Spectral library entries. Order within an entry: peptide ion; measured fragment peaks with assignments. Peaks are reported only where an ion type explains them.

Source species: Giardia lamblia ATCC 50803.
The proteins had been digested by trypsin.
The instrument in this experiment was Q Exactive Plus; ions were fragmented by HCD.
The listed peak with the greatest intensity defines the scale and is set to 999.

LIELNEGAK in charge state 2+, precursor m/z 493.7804
84.045	29	immonium E-H2O
84.081	49	immonium K-NH3
86.097	999	immonium L/I
87.056	17	immonium N
102.055	22	immonium E
129.102	98	y1-H2O
130.086	21	y1-NH3
147.113	45	y1
199.180	470	a2
201.123	16	y2-NH3
215.139	55	int(IE-CO)
227.175	152	b2
243.135	19	int(IE)
275.171	35	y3
386.205	18	y4-H2O
404.214	21	y4
518.257	32	y5
631.341	43	y6
742.374	36	y7-H2O
760.391	233	y7
873.476	35	y8
How sure: 0.98

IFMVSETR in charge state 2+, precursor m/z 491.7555
72.081	231	immonium V
74.061	67	immonium T
84.045	75	immonium E-H2O
86.097	999	immonium L/I
102.055	49	immonium E
104.053	95	immonium M
120.081	387	immonium F
158.092	16	y1-NH3
175.119	70	y1
187.108	19	int(VS)
189.088	17	int(SE-CO)
203.120	48	int(MV-CO)
217.082	19	int(SE)
231.116	20	int(MV)
233.165	347	a2
251.121	31	int(FM-CO)
259.140	16	y2-NH3
261.159	191	b2
276.167	86	y2
279.116	26	int(FM)
392.200	20	b3
591.311	162	y5
722.350	325	y6
869.416	86	y7
How sure: 0.99